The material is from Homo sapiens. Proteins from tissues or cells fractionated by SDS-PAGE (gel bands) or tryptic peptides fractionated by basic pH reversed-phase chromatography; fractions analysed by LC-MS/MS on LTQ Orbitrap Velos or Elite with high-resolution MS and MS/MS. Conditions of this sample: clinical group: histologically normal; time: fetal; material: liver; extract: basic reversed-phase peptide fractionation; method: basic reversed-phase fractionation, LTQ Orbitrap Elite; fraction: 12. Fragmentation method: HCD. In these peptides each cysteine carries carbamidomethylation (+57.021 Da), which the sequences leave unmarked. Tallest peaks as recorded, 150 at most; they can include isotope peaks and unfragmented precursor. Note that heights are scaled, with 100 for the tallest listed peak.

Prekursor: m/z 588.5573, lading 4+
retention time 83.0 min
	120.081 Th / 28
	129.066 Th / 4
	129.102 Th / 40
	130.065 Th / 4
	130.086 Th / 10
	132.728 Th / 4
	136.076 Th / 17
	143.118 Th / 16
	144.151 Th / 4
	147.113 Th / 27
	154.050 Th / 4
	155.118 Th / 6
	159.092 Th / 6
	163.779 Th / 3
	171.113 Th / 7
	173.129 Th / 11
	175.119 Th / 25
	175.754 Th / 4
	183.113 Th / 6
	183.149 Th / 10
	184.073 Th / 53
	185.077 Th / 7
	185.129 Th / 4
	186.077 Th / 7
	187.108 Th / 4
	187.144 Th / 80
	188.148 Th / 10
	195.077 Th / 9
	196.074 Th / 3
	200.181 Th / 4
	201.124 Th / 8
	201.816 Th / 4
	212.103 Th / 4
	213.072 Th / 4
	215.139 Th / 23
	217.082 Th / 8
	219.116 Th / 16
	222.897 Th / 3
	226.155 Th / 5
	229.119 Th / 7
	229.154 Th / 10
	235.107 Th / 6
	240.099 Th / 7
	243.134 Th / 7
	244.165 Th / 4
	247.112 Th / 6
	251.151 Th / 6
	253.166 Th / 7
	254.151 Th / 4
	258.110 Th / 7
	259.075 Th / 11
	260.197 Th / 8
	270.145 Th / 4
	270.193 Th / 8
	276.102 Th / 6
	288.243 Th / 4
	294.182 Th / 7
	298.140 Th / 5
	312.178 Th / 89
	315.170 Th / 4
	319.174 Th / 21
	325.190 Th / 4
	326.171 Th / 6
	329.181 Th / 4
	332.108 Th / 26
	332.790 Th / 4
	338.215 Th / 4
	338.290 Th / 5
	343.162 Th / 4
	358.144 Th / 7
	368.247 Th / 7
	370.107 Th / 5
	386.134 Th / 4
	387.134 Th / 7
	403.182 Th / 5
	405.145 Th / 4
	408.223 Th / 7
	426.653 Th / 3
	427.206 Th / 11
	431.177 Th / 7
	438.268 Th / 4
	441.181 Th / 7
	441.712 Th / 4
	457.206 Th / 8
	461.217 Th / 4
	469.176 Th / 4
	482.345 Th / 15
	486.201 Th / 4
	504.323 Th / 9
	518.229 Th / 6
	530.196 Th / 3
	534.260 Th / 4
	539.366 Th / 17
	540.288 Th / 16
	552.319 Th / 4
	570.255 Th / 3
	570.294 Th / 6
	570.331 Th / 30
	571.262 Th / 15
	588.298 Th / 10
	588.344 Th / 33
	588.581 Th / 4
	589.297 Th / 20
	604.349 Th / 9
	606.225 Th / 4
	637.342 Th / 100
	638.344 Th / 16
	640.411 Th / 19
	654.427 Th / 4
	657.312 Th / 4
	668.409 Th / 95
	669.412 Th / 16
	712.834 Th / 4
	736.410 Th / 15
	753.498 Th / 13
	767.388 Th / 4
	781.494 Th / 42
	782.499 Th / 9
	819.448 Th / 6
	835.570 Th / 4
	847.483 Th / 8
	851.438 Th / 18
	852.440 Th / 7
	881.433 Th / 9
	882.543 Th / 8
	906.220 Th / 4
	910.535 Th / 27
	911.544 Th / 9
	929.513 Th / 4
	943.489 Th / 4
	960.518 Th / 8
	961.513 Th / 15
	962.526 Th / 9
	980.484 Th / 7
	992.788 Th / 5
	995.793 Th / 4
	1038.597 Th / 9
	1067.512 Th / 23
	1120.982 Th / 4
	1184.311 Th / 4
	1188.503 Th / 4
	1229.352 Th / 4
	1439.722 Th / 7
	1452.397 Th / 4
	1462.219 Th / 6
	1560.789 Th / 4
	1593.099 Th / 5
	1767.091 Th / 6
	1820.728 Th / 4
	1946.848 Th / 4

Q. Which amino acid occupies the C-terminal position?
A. It is arginine (R).

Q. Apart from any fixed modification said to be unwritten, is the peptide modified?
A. Yes; oxidation on M10.

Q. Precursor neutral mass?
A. 2350.200 Da, i.e. (m/z − 1.00728) × 4.

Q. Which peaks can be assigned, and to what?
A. 175.119 = y1 | 312.178 = y2 | 427.206 = y3 | 540.288 = y4 | 637.342 = y5 | 319.174 = y5++ | 736.410 = y6 | 851.438 = y7 | 980.484 = y8 | 1067.512 = y9 | 534.260 = y9++ | 657.312 = y11++ | 270.193 = b2 | 482.345 = b4 | 539.366 = b5 | 668.409 = b6 | 781.494 = b7 | 910.535 = b8 | 1038.597 = b9 | 712.834 = y12-NH3++ | 253.166 = b2-NH3 | 640.411 = a6 | 753.498 = a7 | 882.543 = a8 | 326.171 = int(PLD) | 332.108 = int(SED) | 387.134 = int(EQM(+15.99)-H2O) | 405.145 = int(EQM(+15.99)) | 431.177 = int(VSED) | 518.229 = int(LEQM(+15.99)) | 638.344 = y5 isotope | 669.412 = b6 isotope | 782.499 = b7 isotope | 852.440 = y7 isotope | 911.544 = b8 isotope

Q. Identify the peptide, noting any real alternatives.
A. LRIVGELEQM(+15.99)VSEDVPLDHR - secure

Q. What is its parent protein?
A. Vigilin (HDLBP, Q00341), residues 1118 to 1137.

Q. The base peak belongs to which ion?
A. m/z 637.342 = y5; the last 5 residues (PLDHR), charge 1+.

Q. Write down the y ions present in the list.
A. y1, y2, y3, y4, y5, y6, y7, y8, y9 and y11.